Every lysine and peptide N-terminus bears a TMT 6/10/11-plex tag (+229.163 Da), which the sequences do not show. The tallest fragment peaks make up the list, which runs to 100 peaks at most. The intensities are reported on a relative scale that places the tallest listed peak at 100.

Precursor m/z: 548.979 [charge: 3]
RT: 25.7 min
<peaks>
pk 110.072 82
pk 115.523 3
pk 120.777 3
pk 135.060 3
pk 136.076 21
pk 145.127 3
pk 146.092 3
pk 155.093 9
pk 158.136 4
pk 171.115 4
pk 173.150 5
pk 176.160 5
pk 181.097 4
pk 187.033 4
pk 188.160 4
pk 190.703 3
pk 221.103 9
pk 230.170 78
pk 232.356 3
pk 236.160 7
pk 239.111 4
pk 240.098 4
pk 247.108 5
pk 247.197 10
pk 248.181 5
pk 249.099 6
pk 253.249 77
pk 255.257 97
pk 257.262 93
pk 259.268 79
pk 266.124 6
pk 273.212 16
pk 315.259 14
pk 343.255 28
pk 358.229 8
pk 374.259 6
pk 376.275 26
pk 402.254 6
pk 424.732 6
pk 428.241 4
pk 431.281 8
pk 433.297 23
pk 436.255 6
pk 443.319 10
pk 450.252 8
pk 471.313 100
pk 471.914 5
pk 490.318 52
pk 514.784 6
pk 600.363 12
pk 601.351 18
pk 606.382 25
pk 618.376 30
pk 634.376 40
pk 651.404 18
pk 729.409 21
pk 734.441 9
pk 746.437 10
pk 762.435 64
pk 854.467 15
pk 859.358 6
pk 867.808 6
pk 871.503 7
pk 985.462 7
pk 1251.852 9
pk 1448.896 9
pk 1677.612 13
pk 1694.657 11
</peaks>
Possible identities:
  LQYQHQQGGK	0.99
Mods: only the fixed ones; Formula: C67[13C]8H119N19[15N]2O20
Matched peaks:
471.313	b2
110.072	imm(H)
230.170	intact tag
762.435	b4
490.318	y3
634.376	b3
618.376	y4
343.255	b1
376.275	y1
606.382	a3
433.297	y2
136.076	imm(Y)
729.409	y5-NH3
601.351	y4-NH3
315.259	a1
600.363	y4-H2O
443.319	a2
746.437	y5
734.441	a4
450.252	b5^2
266.124	int QH

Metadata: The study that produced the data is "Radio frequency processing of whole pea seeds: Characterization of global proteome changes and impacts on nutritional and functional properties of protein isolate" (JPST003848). The sample derives from Lathyrus oleraceus subsp. oleraceus. Sample details: material: seed protein isolate. Digestion was done with trypsin. Data were collected on Q Exactive.